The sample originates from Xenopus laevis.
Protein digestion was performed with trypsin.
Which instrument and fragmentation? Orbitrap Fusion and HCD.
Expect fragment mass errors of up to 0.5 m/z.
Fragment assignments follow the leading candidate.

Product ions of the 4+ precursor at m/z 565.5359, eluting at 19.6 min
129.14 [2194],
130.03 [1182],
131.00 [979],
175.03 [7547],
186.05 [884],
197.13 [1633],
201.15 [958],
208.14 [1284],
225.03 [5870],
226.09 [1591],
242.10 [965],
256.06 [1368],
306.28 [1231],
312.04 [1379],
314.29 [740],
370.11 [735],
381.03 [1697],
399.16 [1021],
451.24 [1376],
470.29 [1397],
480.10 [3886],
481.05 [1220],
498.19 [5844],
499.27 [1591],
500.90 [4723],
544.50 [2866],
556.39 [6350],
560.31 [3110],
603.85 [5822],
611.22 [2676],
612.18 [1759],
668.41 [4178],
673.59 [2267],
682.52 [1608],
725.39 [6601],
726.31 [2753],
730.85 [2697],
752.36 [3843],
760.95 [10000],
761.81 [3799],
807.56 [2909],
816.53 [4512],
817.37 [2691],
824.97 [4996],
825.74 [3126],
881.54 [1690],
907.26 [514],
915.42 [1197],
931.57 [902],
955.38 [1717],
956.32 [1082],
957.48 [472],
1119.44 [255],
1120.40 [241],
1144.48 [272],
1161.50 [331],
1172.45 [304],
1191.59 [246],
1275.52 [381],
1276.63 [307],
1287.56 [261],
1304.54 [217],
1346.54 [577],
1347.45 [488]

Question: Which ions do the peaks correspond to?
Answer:
- y1, 175.03
- a2, 197.13
- b2, 225.03
- b6++, 306.28
- b3, 312.04
- y2-NH3, 314.29
- b7++, 370.11
- b4-H2O, 381.03
- b4, 399.16
- b5-H2O, 480.10
- b5-H2O isotope, 481.05
- b5, 498.19
- b5 isotope, 499.27
- y8++, 560.31
- y9++, 603.85
- b6, 611.22
- y10++, 668.41
- y11++, 725.39
- y12++, 760.95
- y13++, 824.97
- y14++, 881.54
- b9-NH3, 907.26
- y8, 1119.44

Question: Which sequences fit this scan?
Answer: SHSSVIQANESEEVRQFRR
Est. probability: 99%

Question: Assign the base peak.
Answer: m/z 760.95 = y12++; the last 12 residues (ANESEEVRQFRR), charge 2+.

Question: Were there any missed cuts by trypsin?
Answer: The chain stayed uncut after R15 and R18, which makes 2.